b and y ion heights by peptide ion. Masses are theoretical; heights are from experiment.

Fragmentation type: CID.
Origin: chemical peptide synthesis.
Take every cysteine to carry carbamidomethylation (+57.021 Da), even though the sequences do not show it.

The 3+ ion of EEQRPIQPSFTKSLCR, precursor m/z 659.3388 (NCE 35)
<peaks>
259.092=1.1 "b2"
268.136=2.2 "y4^2"
320.656=1.1 "b5^2"
332.184=6.7 "y5^2"
335.150=4.5 "y2"
377.198=3.4 "b6^2"
382.708=9.0 "y6^2"
441.227=18.0 "b7^2"
448.234=12.4 "y3"
456.242=19.1 "y7^2"
489.754=3.4 "b8^2"
499.758=6.7 "y8^2"
533.270=7.9 "b9^2"
535.266=100.0 "y4"
543.252=16.9 "b4"
548.284=78.7 "y9^2"
606.804=6.7 "b10^2"
612.314=4.5 "y10^2"
640.305=2.2 "b5"
663.361=13.5 "y5"
717.382=24.7 "y12^2"
721.375=2.2 "b12^2"
753.389=29.2 "b6"
764.408=61.8 "y6"
795.433=10.1 "y13^2"
821.433=3.4 "b14^2"
859.462=22.5 "y14^2"
881.448=94.3 "b7"
901.449=4.5 "b15^2"
911.477=36.0 "y7"
923.983=2.2 "y15^2"
998.509=12.4 "y8"
1065.532=9.0 "b9"
1095.562=69.7 "y9"
1212.601=10.1 "b10"
1313.648=7.9 "b11"
</peaks>

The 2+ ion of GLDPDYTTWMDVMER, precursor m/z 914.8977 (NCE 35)
<peaks>
304.162=2.0 "y2"
435.202=10.0 "y3"
498.219=2.0 "b5"
534.270=6.0 "y4"
649.297=16.0 "y5"
661.283=17.0 "b6"
762.330=13.0 "b7"
772.331=100.0 "y12^2"
780.338=53.0 "y6"
829.845=31.0 "y13^2"
863.378=14.0 "b8"
886.387=6.0 "y14^2"
966.417=23.0 "y7"
1049.457=14.0 "b9"
1067.465=28.0 "y8"
1168.513=39.0 "y9"
1180.498=9.0 "b10"
1295.525=4.0 "b11"
1331.576=11.0 "y10"
1394.593=10.0 "b12"
1446.603=2.0 "y11"
1525.634=3.0 "b13"
1543.656=8.0 "y12"
1654.676=3.0 "b14"
1658.682=1.0 "y13"
</peaks>

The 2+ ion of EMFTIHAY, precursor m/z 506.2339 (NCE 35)
<peaks>
182.081=9.7 "y1"
252.134=2.1 "y4^2"
253.118=4.3 "y2"
261.090=5.4 "b2"
376.192=32.3 "y6^2"
390.177=100.0 "y3"
408.159=3.2 "b3"
415.697=3.2 "b7^2"
604.309=83.9 "y5"
751.377=22.6 "y6"
759.349=1.1 "b6"
830.387=5.4 "b7"
</peaks>

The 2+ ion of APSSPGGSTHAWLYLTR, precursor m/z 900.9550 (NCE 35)
<peaks>
276.167=2.0 "y2"
343.161=2.0 "b4"
389.251=4.0 "y3"
552.314=15.0 "y4"
580.814=2.0 "y9^2"
624.330=2.0 "y10^2"
625.302=1.0 "b13^2"
652.841=3.0 "y11^2"
665.398=14.0 "y5"
681.352=6.0 "y12^2"
729.878=100.0 "y13^2"
742.337=3.0 "b9"
763.375=2.0 "b15^2"
773.394=30.0 "y14^2"
813.899=1.0 "b16^2"
816.910=32.0 "y15^2"
851.477=23.0 "y6"
865.436=23.0 "y16^2"
879.396=10.0 "b10"
922.515=21.0 "y7"
950.433=12.0 "b11"
1059.573=19.0 "y8"
1136.512=10.0 "b12"
1160.621=10.0 "y9"
1247.653=7.0 "y10"
1249.596=11.0 "b13"
1304.675=5.0 "y11"
1361.696=8.0 "y12"
1412.659=7.0 "b14"
1458.749=32.0 "y13"
1525.743=4.0 "b15"
1545.781=3.0 "y14"
1626.791=4.0 "b16"
1632.813=6.0 "y15"
</peaks>

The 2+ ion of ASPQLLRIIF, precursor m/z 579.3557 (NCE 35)
<peaks>
279.170=6.0 "y2"
384.188=6.0 "b4"
392.254=2.0 "y3"
440.274=32.0 "b8^2"
497.272=100.0 "b5"
500.321=100.0 "y8^2"
543.837=1.0 "y9^2"
548.355=10.0 "y4"
610.356=6.0 "b6"
661.440=5.0 "y5"
766.457=11.0 "b7"
774.524=2.0 "y6"
879.541=30.0 "b8"
992.625=11.0 "b9"
999.635=1.0 "y8"
</peaks>

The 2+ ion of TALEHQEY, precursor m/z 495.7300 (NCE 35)
<peaks>
173.092=32.0 "b2"
182.081=37.0 "y1"
286.176=10.0 "b3"
311.124=3.0 "y2"
340.672=2.0 "b6^2"
405.193=40.0 "b7^2"
409.688=33.0 "y6^2"
415.219=6.0 "b4"
439.182=4.0 "y3"
445.206=5.0 "y7^2"
552.278=6.0 "b5"
576.241=12.0 "y4"
680.336=11.0 "b6"
705.284=29.0 "y5"
809.379=78.0 "b7"
818.368=100.0 "y6"
889.405=3.0 "y7"
</peaks>